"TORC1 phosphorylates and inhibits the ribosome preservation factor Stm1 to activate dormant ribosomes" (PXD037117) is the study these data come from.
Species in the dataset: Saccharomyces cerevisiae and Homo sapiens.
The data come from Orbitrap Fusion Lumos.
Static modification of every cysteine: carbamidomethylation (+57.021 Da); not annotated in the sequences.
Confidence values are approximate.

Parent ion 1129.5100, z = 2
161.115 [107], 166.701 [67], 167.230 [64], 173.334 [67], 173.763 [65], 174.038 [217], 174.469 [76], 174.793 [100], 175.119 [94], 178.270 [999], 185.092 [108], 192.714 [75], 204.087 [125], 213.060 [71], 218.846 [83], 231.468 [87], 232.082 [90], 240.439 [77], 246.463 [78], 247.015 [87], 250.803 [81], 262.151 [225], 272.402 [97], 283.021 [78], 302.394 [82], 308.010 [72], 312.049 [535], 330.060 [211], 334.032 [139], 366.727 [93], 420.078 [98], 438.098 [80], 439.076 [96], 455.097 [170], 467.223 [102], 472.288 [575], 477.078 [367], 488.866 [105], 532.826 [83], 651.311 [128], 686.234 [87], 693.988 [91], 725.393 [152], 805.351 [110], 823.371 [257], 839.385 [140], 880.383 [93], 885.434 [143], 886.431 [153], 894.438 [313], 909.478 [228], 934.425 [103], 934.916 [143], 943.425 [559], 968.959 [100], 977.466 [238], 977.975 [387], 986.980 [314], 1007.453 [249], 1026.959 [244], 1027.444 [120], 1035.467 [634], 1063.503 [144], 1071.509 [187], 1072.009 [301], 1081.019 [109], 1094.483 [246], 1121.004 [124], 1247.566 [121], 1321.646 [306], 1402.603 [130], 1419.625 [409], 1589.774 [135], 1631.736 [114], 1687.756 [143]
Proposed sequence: TSPSPTGPNPNNSPSPSS(+79.97)PISR
Est. probability: 95%
Competing matches: TSPSPTGPNPNNSPSPS(+79.97)SPISR, 5%
Modifications: phosphorylation on S18
Formula: C90H145N28O38P
Monoisotopic mass: 2257.0012 Da
Matched intensity: 43%
Precursor neutral mass: 2257.005 Da
Annotated peaks (first sequence):
175.119: y1
262.151: y2
472.288: y4
823.371: y7
1007.453: y9
1094.483: y10
1419.625: y13
1687.756: y16
943.425: y18²⁺
1035.467: y20²⁺
839.385: b9
725.393: y7-H3PO4
805.351: y7-H2O
909.478: y9-H3PO4
1321.646: y13-H3PO4
1402.603: y13-NH3
1589.774: y16-H3PO4
894.438: y18-H3PO4²⁺
934.425: y18-H2O²⁺
934.916: y18-NH3²⁺
1026.959: y20-NH3²⁺
1121.004: parent-NH3²⁺
185.092: int SP
467.223: int PTGPN
1027.444: y20-NH3²⁺+i